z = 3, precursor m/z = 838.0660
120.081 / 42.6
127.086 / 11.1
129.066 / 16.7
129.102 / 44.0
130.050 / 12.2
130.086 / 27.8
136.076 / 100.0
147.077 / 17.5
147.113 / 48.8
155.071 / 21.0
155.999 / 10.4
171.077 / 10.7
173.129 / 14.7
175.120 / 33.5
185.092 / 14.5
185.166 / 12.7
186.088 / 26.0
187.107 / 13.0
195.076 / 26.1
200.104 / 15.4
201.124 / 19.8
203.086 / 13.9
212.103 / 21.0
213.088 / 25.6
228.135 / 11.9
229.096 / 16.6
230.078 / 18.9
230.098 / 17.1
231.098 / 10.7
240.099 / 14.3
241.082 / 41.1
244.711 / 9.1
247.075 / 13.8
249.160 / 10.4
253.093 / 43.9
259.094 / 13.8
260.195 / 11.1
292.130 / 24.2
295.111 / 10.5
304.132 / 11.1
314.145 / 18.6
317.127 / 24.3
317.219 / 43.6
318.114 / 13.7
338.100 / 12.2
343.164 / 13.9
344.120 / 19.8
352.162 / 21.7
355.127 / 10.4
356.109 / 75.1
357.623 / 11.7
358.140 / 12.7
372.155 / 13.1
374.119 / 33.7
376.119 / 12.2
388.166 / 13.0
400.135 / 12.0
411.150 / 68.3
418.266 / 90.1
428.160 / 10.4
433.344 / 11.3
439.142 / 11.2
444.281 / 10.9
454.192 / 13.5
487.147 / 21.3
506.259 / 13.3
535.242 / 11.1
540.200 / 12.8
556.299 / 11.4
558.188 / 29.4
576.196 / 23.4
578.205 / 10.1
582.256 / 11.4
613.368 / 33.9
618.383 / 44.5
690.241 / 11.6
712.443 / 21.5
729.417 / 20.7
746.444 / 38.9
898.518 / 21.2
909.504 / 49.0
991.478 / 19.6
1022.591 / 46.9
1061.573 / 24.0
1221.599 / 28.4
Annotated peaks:
y1: 147.113
y2: 260.195
y3: 317.219
y4: 418.266
y6: 618.383
y7: 746.444
y8: 909.504
y9: 1022.591
b2: 259.094
b3: 374.119
b5: 576.196
y1-18: 129.102
y1-17: 130.086
y4-17^2: 201.124
y7-17: 729.417
b2-18: 241.082
b3-18: 356.109
b4-18: 487.147
b5-18: 558.188
a2: 231.098
NA internal: 186.088
AQ internal: 200.104
MA internal: 203.086
NI internal: 228.135
DN internal: 230.078
DM internal: 247.075
YQ internal: 292.130
NAQ internal: 314.145
AMN internal: 317.127
DMA internal: 318.114
DNI internal: 343.164
QQD internal: 372.155
EDM internal: 376.119
AMNA internal: 388.166
LYQT internal: 506.259
immonium Y: 136.076
Interpretation: EEDMAMNAQQDNILYQTVTGLK
How sure: confident
Also possible: none
Modified residues: none
Theoretical neutral mass: 2511.1621 Da
Precursor mass error: +5.6 ppm
Matched intensity: 55%
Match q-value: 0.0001
Measured neutral mass: 2511.176 Da
Order taken from the database: M4-A5, M6-I13, T17-V18

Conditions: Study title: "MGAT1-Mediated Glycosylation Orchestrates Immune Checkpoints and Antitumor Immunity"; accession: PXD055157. The sample was prepared from Homo sapiens. Recorded for this sample: strain: MDA-MB-468; material: cell lysate; extract: anti-Flag immunopurification, on-bead digest. enzyme=trypsin. Run on Q Exactive Plus, fragmented with HCD.